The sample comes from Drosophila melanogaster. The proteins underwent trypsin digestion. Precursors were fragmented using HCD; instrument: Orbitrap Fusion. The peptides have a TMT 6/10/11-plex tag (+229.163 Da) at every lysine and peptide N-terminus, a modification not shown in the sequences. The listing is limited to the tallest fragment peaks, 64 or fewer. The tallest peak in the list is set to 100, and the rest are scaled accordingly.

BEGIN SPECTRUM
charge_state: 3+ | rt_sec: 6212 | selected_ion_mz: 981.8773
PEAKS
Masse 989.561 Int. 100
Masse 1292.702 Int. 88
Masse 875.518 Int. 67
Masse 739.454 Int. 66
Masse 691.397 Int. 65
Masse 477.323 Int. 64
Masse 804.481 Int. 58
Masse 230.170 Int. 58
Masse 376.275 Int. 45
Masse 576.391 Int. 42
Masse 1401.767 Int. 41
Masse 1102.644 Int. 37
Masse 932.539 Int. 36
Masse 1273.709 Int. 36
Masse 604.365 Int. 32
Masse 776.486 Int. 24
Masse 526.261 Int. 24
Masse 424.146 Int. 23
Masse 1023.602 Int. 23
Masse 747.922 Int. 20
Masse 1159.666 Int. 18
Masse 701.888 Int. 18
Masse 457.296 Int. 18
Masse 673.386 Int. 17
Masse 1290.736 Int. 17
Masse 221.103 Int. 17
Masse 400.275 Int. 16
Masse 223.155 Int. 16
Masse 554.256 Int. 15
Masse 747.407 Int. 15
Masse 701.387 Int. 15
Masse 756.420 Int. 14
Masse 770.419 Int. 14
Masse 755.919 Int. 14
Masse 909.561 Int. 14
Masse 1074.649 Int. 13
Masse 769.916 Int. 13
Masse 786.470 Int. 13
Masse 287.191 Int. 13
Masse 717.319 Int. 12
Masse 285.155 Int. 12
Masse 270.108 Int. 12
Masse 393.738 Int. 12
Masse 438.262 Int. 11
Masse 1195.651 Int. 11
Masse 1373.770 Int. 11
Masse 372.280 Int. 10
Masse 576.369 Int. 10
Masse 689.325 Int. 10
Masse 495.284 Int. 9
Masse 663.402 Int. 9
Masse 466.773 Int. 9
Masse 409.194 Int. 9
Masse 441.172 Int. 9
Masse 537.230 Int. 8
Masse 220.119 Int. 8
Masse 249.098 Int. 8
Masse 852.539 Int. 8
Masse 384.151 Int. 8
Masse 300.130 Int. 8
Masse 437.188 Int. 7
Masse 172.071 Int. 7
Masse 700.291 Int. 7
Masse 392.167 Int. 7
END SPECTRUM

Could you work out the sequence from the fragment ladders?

Precursor neutral mass is 2942.610 Da (m/z 981.8773, charge state 3+).

y series | from C-terminus | start H2O + H+ (19.018):
y1 376.275: +357.257 = K(+229.16)
y2 477.323: +101.048 = T
y3 576.391: +99.068 = V
y4 739.454: +163.063 = Y
y5 852.539: +113.085 = L/I
y6 909.561: +57.022 = G
y7 1023.602: +114.041 = N
y9 1195.651: +172.049 = a gap that fits D + G (order open)
y10 1292.702: +97.051 = P
From the last y ion to the intact peptide (MH+): 1650.92 = an unassigned stretch

From a start of one proton (1.007), the b ions read from the N-terminal end:
b1 287.191: +286.184 = G with the terminal +229.16
b2 400.275: +113.084 = L/I
b3 457.296: +57.021 = G
b4 604.365: +147.069 = F
b5 691.397: +87.032 = S
b6 804.481: +113.084 = L/I
b7 875.518: +71.037 = A
b8 932.539: +57.021 = G
b9 989.561: +57.022 = G
b10 1102.644: +113.083 = L/I
b11 1159.666: +57.022 = G
b12 1273.709: +114.043 = N
b13 1401.767: +128.058 = Q

Joining the ladders at b 1401.767 and y 1292.702: 250.16 = a gap that fits H + L/I (order open)

So far the sequence reads GLGFSLAGGLGNQ<gap 250.16>P<gap 172.049>NGLYVTK, with masses in place of the unread parts. Leu and Ile weigh the same, so both are written L.

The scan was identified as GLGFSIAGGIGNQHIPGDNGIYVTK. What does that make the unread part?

250.16: HI, 250.143 by calculation
172.049: GD, 172.048 by calculation
Peptide mass: 2942.602 Da (calculated).

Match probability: 99%
Ions assigned:
376.28  y1
477.32  y2
576.39  y3
739.45  y4
852.54  y5
909.56  y6
1023.60  y7
1195.65  y9
1292.70  y10
287.19  b1
400.28  b2
457.30  b3
604.37  b4
691.40  b5
804.48  b6
875.52  b7
932.54  b8
989.56  b9
1102.64  b10
1159.67  b11
1273.71  b12
1401.77  b13
769.92  b14^2
673.39  b5-H2O
786.47  b6-H2O
372.28  a2
576.37  a4
663.40  a5
776.49  a6
1074.65  a10
1373.77  a13
172.07  int GN
270.11  int PGD
285.16  int IGN
300.13  int GNQ
384.15  int PGDN
437.19  int GNQH
441.17  int PGDNG
554.26  int PGDNGI
230.17  whole tag
770.42  b14^2 13C